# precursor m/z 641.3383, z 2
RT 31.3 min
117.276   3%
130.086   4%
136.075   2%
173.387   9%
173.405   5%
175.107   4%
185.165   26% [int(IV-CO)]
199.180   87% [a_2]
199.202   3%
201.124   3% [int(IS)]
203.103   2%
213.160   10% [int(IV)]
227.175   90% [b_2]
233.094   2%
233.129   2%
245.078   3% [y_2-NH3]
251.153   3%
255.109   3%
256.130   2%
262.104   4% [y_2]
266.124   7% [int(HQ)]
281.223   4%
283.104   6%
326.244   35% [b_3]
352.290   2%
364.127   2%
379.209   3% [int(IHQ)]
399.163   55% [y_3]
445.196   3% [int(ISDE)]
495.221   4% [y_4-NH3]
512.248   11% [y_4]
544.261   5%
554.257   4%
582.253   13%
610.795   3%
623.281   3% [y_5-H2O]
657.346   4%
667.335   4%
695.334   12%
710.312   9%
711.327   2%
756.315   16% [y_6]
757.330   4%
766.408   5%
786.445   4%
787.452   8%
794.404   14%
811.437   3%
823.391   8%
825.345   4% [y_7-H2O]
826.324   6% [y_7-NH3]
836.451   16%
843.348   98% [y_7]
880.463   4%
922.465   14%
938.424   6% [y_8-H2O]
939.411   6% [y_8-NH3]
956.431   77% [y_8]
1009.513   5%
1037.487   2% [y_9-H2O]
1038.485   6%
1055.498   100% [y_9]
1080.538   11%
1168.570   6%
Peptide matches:
1. LIVISDEIHQD 99%
Modifications: none
Elemental formula: C56H92N14O20
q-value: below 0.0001
Protein: cysteine-S-conjugate beta-lyase (patB, A0A0D8FX10)
Residues: 196-206
Observed mass: 1280.662 Da
Order not shown by the fragments: D6-E7, Q10-D11

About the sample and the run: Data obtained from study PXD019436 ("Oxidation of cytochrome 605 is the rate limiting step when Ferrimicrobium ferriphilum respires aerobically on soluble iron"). Taxonomy: Ferrimicrobium acidiphilum DSM 19497. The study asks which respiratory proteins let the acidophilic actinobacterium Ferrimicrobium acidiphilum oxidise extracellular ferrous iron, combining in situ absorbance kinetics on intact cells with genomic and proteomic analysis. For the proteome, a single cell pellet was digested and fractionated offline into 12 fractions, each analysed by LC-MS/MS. The digest was prepared with trypsin. Instrument: Orbitrap Fusion (fragmentation by HCD).